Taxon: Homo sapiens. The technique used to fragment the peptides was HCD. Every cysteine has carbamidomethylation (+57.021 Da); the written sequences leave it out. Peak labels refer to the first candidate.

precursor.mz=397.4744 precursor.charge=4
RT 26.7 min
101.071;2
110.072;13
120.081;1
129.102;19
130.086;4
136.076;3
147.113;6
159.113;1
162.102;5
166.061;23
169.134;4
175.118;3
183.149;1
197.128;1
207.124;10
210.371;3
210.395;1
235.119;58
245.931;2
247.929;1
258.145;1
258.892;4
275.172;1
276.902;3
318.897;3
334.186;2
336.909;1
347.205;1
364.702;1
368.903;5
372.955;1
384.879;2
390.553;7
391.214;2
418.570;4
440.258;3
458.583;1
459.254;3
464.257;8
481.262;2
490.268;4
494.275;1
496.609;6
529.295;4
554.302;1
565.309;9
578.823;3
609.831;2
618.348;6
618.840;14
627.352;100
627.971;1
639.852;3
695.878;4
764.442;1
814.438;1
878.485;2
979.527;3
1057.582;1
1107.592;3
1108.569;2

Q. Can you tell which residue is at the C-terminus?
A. Lysine, written K.

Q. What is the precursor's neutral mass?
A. 1585.868 Da, found by subtracting 1.00728 from the m/z and multiplying the difference by 4.

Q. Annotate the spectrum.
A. [(147.113, "y1"), (275.172, "y2"), (490.268, "y4"), (814.438, "y7"), (1057.582, "y9"), (529.295, "y9 2+"), (578.823, "y10 2+"), (627.352, "y11 2+"), (418.570, "y11 3+"), (695.878, "y12 2+"), (464.257, "y12 3+"), (496.609, "y13 3+"), (197.128, "b2"), (334.186, "b3"), (129.102, "y1-H2O"), (130.086, "y1-NH3"), (258.145, "y2-NH3"), (618.348, "y11-H2O 2+"), (618.840, "y11-NH3 2+"), (169.134, "a2"), (207.124, "internal PH-CO"), (235.119, "internal PH"), (101.071, "Q immonium"), (110.072, "H immonium")]

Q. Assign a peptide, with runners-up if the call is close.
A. {"VPHPVSRPLNNTQK": "99%"}